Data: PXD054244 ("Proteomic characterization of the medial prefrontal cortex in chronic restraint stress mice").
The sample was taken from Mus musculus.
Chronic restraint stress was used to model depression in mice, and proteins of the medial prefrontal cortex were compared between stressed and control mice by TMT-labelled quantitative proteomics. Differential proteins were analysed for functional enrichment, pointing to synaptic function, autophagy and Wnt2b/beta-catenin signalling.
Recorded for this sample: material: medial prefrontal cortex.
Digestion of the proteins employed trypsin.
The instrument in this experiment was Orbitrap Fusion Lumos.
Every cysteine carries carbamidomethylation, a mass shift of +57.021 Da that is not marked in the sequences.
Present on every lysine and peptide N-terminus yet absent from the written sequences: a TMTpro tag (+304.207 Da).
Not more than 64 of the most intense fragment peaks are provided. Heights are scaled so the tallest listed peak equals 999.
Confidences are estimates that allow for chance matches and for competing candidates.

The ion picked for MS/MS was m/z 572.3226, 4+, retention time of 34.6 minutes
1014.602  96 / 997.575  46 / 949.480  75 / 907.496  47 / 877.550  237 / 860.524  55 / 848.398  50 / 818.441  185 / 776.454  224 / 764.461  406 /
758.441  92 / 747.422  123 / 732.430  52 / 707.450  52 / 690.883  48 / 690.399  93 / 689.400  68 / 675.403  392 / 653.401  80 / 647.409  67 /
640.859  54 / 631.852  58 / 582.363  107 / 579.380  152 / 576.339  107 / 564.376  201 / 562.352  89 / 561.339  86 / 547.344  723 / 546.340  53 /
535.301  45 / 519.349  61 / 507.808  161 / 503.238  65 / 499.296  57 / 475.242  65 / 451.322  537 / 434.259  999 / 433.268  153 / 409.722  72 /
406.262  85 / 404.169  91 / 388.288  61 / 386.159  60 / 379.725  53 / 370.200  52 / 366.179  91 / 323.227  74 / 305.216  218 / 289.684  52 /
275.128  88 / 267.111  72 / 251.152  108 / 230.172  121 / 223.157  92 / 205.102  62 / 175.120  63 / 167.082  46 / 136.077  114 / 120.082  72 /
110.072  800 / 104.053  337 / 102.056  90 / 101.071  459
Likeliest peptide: ELQTMVEHHLGQQK (high, 99%)
Modifications: only the fixed ones; Monoisotopic mass: 2285.2447 Da; Bonds covered: 13 of 13; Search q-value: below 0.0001; Taxon: Mus musculus; Order not fixed by the main ion series: none
Explained peaks:
451.32	y1 +K
579.38	y2 +Q
707.45	y3 +Q
764.46	y4 +G
877.55	y5 +L
1014.60	y6 +H
507.81	y6++
576.34	y7++ +H
640.86	y8++ +E
690.40	y9++ +V
434.26	b1 +E
547.34	b2 +L
675.40	b3 +Q
776.45	b4 +T
907.50	b5 +M
562.35	y2-NH3
860.52	y5-NH3
997.58	y6-NH3
499.30	y6-NH3++
631.85	y8-H2O++
758.44	b4-H2O
406.26	a1
519.35	a2
647.41	a3
223.16	internal HL-CO
251.15	internal HL
267.11	internal EH
275.13	internal HH
366.18	internal VEH
386.16	internal EHH-H2O
404.17	internal EHH
503.24	internal VEHH
101.07	imm(Q)
102.06	imm(E)
104.05	imm(M)
110.07	imm(H)
305.22	intact tag